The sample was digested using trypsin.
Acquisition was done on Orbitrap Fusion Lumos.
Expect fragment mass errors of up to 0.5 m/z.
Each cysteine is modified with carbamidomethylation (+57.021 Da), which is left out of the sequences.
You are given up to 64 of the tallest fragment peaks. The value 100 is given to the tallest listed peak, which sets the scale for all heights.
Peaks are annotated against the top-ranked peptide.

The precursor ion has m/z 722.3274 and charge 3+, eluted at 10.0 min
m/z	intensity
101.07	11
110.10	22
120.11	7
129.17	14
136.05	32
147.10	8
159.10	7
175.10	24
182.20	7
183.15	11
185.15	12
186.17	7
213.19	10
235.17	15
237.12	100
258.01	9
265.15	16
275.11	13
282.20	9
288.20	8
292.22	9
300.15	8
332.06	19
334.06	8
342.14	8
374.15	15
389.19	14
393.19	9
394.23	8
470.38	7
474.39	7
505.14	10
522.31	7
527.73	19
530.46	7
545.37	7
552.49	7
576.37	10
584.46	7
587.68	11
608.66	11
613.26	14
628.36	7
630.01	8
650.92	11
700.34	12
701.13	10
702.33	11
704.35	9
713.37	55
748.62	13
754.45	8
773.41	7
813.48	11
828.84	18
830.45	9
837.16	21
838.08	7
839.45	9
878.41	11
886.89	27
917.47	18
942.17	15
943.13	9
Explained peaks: 110.10 is imm. H, 136.05 is imm. Y, 159.10 is imm. W, 175.10 is y1, 237.12 is a2, 265.15 is b2, 288.20 is y2, 393.19 is b3, 474.39 is y3, 527.73 is y8^2+, 650.92 is y10^2+, 700.34 is y11^2+, 702.33 is y5, 813.48 is y6-NH3, 830.45 is y6, 886.89 is y14^2+, 917.47 is y7
Proposed peptide: TYQVCNVMDHSQNNWLR
Assignment confidence: almost certain
PTMs: only the fixed ones | Formula: C91H137N29O29S2 | Theoretical neutral mass: 2163.9578 Da | Explained intensity: 39% | Cleavages seen: 11 of 16 | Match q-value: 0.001 | Neutral mass: 2163.960 Da